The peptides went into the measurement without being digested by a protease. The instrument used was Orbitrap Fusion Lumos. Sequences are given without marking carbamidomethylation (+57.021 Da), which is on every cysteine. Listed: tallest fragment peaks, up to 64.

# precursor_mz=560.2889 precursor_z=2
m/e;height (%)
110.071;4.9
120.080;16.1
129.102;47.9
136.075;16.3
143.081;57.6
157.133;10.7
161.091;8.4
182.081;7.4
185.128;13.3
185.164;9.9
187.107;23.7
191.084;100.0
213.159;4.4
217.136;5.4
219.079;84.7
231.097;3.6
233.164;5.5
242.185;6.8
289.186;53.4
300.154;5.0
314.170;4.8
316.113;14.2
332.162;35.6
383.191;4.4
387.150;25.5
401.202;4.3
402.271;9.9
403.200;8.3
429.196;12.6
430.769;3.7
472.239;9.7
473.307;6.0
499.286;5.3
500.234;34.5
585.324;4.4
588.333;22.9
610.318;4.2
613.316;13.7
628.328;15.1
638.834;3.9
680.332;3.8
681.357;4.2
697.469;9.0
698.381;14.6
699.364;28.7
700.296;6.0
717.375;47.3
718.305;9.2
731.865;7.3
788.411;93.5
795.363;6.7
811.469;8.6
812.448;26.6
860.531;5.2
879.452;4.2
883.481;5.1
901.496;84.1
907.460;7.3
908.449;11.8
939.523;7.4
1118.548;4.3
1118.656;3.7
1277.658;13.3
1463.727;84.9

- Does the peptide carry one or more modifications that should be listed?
  None to report.

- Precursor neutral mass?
  1118.563 Da, from (m/z − 1.00728) × 2.

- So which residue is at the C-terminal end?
  Residue: alanine (A).

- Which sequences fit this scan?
  SMLAEDAIKAA [99%]

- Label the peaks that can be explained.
  191.084: a2, 788.411: y8, 219.079: b2, 901.496: y9, 143.081: y2-18, 289.186: y3, 717.375: y7, 332.162: b3, 699.364: y7-18, 387.150: internal-AEDA, 588.333: y6, 316.113: internal-AED, 185.128: internal-LA, 429.196: internal-LAED, 157.133: internal-LA-28, 402.271: y4, 718.305: b7, 161.091: y2, 403.200: b4, 242.185: internal-IK, 473.307: y5, 700.296: b7-18, 883.481: y9-18, 300.154: internal-DAI, 314.170: internal-LAE

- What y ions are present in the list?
  y2, y3, y4, y5, y6, y7, y8 and y9.